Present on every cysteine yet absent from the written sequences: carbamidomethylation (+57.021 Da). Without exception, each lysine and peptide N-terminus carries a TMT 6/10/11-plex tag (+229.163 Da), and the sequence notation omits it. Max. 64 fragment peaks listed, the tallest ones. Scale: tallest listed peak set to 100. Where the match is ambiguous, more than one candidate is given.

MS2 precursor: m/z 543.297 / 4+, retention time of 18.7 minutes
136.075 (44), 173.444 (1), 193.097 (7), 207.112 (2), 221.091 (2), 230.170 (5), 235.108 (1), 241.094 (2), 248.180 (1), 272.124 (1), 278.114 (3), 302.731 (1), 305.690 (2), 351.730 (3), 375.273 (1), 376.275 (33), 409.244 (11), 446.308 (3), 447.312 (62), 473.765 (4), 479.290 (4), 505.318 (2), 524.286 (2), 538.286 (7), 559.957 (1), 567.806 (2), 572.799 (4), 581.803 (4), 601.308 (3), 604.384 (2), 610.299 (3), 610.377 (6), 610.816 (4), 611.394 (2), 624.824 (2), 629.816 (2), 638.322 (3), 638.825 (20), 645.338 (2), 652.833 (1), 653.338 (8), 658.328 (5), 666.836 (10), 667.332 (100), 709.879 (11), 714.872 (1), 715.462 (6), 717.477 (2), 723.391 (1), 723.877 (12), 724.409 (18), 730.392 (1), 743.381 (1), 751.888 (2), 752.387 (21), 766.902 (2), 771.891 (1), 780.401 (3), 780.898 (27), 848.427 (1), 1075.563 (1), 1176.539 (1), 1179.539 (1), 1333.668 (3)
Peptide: KDDEESGGGLGGYAK
Match probability: 0.99
Modified residues: only the fixed ones
Formula: C85[13C]12H155N20[15N]3O32
Monoisotopic mass: 2169.1522 Da
Explained intensity: 79%
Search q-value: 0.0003
Peak labels: 667.332 b9++ | 447.312 y2 | 136.075 imm. Y | 376.275 y1 | 780.898 b12++ | 752.387 b11++ | 638.825 b8++ | 723.877 b10++ | 409.244 b3++ | 193.097 internal GY-CO | 538.286 b5++ | 610.377 y3 | 658.328 b9-H2O++ | 230.170 intact tag | 473.765 b4++ | 581.803 b6++ | 572.799 b6-H2O++ | 351.730 b2++ | 601.308 b7-H2O++ | 1333.668 b9 | 278.114 internal GGY | 221.091 internal GY | 305.690 y3++ | 207.112 internal YA-CO | 629.816 b8-H2O++ | 771.891 b12-H2O++ | 743.381 b11-H2O++ | 1075.563 b5 | 235.108 internal YA | 714.872 b10-H2O++

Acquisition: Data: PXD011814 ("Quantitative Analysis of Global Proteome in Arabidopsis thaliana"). The material is from Arabidopsis thaliana. Conditions of this sample: material: seedling. Digestion enzyme: trypsin. Instrument and fragmentation method: Q Exactive, HCD.